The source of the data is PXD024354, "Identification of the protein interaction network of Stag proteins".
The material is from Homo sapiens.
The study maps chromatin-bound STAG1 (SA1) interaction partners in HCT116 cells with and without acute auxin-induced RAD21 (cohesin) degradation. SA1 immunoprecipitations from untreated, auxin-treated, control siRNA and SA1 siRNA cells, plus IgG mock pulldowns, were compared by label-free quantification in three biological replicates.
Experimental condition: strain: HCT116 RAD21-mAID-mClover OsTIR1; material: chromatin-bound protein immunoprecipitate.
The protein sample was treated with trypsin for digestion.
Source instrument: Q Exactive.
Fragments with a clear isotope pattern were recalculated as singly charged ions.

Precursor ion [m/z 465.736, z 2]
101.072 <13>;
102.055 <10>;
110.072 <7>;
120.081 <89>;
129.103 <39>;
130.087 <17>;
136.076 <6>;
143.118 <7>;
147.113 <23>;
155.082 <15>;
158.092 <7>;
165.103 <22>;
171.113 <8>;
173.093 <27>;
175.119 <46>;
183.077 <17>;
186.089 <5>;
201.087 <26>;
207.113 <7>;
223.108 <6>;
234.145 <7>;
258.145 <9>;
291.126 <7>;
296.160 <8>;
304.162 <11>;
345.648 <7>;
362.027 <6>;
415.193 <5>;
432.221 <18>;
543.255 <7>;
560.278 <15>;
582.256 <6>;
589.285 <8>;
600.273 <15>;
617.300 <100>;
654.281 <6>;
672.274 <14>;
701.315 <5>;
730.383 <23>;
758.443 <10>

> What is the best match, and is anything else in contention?
EALGQQER [99%]

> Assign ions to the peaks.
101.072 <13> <imm Q>;
102.055 <10> <a1>;
110.072 <7> <?>;
120.081 <89> <?>;
129.103 <39> <?>;
130.087 <17> <?>;
136.076 <6> <?>;
143.118 <7> <internal LG-CO>;
147.113 <23> <?>;
155.082 <15> <?>;
158.092 <7> <y1-NH3>;
165.103 <22> <?>;
171.113 <8> <internal LG>;
173.093 <27> <a2>;
175.119 <46> <y1>;
183.077 <17> <b2-H2O>;
186.089 <5> <internal GQ>;
201.087 <26> <b2>;
207.113 <7> <?>;
223.108 <6> <?>;
234.145 <7> <?>;
258.145 <9> <?>;
291.126 <7> <?>;
296.160 <8> <b3-H2O>;
304.162 <11> <y2>;
345.648 <7> <?>;
362.027 <6> <?>;
415.193 <5> <y3-NH3>;
432.221 <18> <y3>;
543.255 <7> <y4-NH3>;
560.278 <15> <y4>;
582.256 <6> <?>;
589.285 <8> <?>;
600.273 <15> <y5-NH3>;
617.300 <100> <y5>;
654.281 <6> <?>;
672.274 <14> <?>;
701.315 <5> <?>;
730.383 <23> <y6>;
758.443 <10> <?>

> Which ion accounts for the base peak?
The peak at m/z 617.300 comes from y5, that is, the last 5 residues (GQQER), charge 1+.

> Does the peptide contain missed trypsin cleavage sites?
No missed sites.